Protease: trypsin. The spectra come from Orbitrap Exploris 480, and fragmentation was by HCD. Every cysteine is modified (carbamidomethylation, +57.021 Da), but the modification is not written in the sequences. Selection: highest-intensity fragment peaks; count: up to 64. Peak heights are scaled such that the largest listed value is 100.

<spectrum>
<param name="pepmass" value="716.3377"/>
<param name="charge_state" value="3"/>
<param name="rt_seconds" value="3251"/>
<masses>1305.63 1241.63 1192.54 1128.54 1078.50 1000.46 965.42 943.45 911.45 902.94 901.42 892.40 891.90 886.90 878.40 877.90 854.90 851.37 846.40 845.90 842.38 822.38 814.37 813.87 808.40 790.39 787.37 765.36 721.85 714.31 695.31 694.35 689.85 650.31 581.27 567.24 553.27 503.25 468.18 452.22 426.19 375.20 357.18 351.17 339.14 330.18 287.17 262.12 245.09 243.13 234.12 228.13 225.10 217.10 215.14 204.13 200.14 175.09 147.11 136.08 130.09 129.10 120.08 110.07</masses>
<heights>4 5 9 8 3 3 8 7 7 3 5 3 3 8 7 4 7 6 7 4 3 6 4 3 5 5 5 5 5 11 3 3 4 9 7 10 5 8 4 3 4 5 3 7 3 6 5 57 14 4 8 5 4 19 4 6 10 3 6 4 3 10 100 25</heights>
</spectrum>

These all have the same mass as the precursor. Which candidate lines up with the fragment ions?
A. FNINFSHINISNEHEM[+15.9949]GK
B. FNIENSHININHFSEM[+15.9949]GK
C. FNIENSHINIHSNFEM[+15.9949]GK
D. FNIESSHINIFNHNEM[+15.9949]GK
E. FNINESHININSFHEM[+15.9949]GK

FNIENSHININHFSEM[+15.9949]GK, listed as B.

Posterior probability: 99%
Fragment ions: [(110.07, "immonium H"), (120.08, "immonium F"), (129.10, "y1-H2O"), (130.09, "y1-NH3"), (147.11, "y1"), (200.14, "internal NI-CO"), (204.13, "y2"), (215.14, "internal IE-CO"), (225.10, "internal SH"), (228.13, "internal NI"), (234.12, "a2"), (243.13, "internal IE"), (245.09, "b2-NH3"), (262.12, "b2"), (287.17, "y3-CH4SO"), (339.14, "internal NSH"), (351.17, "y3"), (357.18, "internal NIE"), (375.20, "b3"), (426.19, "y7^2+"), (452.22, "internal NSHI"), (468.18, "internal ENSH"), (503.25, "y5-CH4SO"), (567.24, "y5"), (650.31, "y6-CH4SO"), (689.85, "y12-CH4SO^2+"), (714.31, "y6"), (721.85, "y12^2+"), (765.36, "y13^2+"), (787.37, "y7-CH4SO"), (790.39, "y14-CH4SO^2+"), (813.87, "y14-NH3^2+"), (814.37, "y14-NH3^2+ 13C"), (822.38, "y14^2+"), (842.38, "b7"), (851.37, "y7"), (854.90, "y15-CH4SO^2+"), (877.90, "y15-H2O^2+"), (878.40, "y15-NH3^2+"), (886.90, "y15^2+"), (901.42, "y8-CH4SO"), (911.45, "y16-CH4SO^2+"), (943.45, "y16^2+"), (965.42, "y8"), (1000.46, "y17^2+"), (1078.50, "y9"), (1128.54, "y10-CH4SO"), (1192.54, "y10"), (1241.63, "y11-CH4SO"), (1305.63, "y11")]